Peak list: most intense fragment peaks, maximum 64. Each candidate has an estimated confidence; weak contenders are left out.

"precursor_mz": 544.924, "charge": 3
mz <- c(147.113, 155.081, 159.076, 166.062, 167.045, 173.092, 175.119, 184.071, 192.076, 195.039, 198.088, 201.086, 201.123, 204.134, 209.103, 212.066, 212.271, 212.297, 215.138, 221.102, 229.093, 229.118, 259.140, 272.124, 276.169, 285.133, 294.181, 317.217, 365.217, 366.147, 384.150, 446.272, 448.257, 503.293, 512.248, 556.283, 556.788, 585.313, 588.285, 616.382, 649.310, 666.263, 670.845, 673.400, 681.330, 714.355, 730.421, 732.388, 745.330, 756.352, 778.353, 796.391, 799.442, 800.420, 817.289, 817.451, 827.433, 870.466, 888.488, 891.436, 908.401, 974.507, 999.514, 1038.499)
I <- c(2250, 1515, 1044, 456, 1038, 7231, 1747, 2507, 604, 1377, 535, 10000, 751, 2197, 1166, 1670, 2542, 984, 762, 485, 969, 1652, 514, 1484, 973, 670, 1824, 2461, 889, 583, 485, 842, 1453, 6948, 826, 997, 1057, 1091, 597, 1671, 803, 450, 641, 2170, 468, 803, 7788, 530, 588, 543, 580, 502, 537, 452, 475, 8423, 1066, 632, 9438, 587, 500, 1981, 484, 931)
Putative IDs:
  NNGTAHFLEHM[+15.9949]AFK	90%
Calculated mass: 1631.7515 Da
Share of listed intensity explained: 19%
Source protein: Mitochondrial-processing peptidase subunit beta (PMPCB, O75439)
Position in protein: 96-109
Protein's organism: Homo sapiens
Observed mass: 1631.750 Da
Fragment ions: y1 147.113, y2 294.181, y3 365.217, y4 512.248, y5 649.310, y6 778.353, y7 891.436, y8 1038.499, y9^2 588.285, b2 229.093, y2-H2O 276.169, y4-CH4SO 448.257, y5-CH4SO 585.313, y6-CH4SO 714.355, y7-CH4SO 827.433, y8-CH4SO 974.507, y9-CH4SO^2 556.283, b2-NH3 212.066, y9-CH4SO^2 isotope 556.788
Probable co-eluting peptide: AEASGGLGGLTR, 2+, precursor 544.79. Ions: y1 175.119, b2 201.086, b3 272.124, y4 446.272, y5 503.293, y7 673.400, y8 730.421, y9 817.451, y10 888.488

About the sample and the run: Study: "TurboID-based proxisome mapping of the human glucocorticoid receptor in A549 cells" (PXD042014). The origin of the sample is Homo sapiens. Sample conditions: strain: A549; material: cells; extract: streptavidin pull-down of biotinylated proteins. enzyme=trypsin. Fragmentation: HCD; instrument: Q Exactive HF.